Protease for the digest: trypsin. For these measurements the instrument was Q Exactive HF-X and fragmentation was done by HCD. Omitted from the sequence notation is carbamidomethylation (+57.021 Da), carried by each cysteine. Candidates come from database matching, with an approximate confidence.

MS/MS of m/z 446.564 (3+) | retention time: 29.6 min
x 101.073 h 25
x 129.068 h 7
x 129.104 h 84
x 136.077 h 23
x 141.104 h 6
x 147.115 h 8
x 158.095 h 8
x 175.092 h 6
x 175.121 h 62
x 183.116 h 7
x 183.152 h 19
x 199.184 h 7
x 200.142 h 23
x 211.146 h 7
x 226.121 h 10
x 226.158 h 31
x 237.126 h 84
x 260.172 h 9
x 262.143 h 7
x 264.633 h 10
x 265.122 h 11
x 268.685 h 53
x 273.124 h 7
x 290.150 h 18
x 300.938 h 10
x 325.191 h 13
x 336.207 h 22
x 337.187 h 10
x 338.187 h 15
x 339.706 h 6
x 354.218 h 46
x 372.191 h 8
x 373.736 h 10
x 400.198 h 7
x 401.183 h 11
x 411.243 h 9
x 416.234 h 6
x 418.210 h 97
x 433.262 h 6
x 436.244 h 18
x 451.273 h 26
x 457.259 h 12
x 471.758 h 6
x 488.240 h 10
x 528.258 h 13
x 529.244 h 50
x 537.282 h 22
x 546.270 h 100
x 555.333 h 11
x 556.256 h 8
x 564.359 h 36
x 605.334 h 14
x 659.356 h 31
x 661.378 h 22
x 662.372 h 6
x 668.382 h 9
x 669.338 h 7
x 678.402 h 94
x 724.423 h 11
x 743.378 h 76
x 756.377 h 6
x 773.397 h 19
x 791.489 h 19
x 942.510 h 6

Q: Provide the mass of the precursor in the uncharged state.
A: Evaluating 3 × (m/z − 1.00728) gives 1336.670 Da.

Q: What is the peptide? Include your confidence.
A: TYMAKPNEVER
Estimated probability: 0.98

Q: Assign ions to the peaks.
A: 237.126 = a2 | 743.378 = y6 | 175.121 = y1 | 136.077 = Y immonium | 537.282 = y9 2+ | 436.244 = y7 2+ | 265.122 = b2 | 411.243 = internal AKPN | 372.191 = y6 2+ | 158.095 = y1-NH3 | 669.338 = prec 2+ | 942.510 = y8 | 471.758 = y8 2+

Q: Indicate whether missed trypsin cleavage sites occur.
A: Zero missed sites.

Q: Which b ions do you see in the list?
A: b2.